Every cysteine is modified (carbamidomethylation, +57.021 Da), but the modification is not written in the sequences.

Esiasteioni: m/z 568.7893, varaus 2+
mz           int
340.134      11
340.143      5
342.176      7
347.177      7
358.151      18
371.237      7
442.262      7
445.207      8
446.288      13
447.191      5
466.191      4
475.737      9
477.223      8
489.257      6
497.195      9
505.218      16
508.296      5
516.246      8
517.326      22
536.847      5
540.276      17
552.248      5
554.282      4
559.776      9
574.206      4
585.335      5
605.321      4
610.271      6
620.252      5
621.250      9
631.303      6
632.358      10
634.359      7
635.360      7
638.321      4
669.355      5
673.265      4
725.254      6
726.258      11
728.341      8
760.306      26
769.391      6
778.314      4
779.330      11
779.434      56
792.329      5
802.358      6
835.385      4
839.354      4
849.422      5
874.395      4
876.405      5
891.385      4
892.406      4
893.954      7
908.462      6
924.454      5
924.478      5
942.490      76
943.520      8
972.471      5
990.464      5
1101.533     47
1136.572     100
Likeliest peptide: GHYFDASLVK - very high
PTMs: none
Molecular formula: C53H77N13O15
Calculated monoisotopic mass: 1135.5662 Da
Precursor mass error: -1.9 ppm
Cleavages seen: 9 of 9
Neutral mass: 1135.564 Da
Matched peaks: 340.14 [b3-H2O+]; 358.15 [b3+]; 446.29 [y4+]; 477.22 [a4+]; 505.22 [b4+]; 517.33 [y5+]; 540.28 [y9++]; 559.78 [prec-H2O++]; 620.25 [b5+]; 632.36 [y6+]; 673.27 [b6-H2O+]; 760.31 [b7-H2O+]; 778.31 [b7+]; 779.43 [y7+]; 891.39 [b8+]; 924.48 [y8-H2O+]; 942.49 [y8+]; 972.47 [b9-H2O+]; 990.46 [b9+]; 1136.57 [prec+]

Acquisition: The sample was obtained from Flavobacterium johnsoniae. Conditions of this sample: medium: CYE medium. Digest: trypsin. For these measurements the instrument was timsTOF Pro.